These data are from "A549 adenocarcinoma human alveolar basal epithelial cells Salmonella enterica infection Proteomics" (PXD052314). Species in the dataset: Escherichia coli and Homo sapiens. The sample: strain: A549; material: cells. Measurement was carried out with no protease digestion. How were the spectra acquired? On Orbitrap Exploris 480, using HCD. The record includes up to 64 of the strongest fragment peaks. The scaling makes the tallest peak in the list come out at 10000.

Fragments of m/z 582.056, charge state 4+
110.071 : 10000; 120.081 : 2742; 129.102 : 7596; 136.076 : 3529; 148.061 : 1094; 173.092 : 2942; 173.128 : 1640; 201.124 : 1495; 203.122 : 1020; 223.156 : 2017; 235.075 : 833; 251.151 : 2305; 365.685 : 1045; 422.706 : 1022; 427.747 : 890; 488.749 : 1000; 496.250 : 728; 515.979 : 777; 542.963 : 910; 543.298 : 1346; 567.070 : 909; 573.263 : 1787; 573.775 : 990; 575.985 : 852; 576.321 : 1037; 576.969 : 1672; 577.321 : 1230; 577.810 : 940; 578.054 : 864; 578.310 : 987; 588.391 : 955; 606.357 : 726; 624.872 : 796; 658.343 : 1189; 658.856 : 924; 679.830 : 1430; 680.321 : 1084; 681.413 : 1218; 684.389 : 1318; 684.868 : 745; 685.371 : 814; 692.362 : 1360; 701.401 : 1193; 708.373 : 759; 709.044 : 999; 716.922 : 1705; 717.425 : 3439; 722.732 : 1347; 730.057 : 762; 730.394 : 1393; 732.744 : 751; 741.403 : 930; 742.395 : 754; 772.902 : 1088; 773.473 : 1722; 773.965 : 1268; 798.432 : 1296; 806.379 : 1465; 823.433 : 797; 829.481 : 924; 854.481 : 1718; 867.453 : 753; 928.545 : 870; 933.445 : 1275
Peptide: HLGSTPHNLTDANIHELARKT [99%]
Mods: none
Chemical formula: C99H161N33O32
Cleavages seen: 11 of 20
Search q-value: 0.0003
Species: Homo sapiens
Observed mass: 2324.195 Da
Order not fixed by the main ion series: G3-T5, T10-N13, L17-T21
Explained peaks: H immonium 110.07; a2 223.16; b2 251.15; b7(2+) 365.69; b8(2+) 422.71; y7(2+) 427.75; b5 496.25; p-NH3(4+) 577.81; y15(3+) 578.31; y5 588.39; b13(2+) 679.83; y12(2+) 684.87; y12(2+) M+1 685.37; y19(3+) 692.36; y6 717.43; y20(3+) 730.06; y20(3+) M+1 730.39; y13(2+) 741.40; y14(2+) 798.43; y7 854.48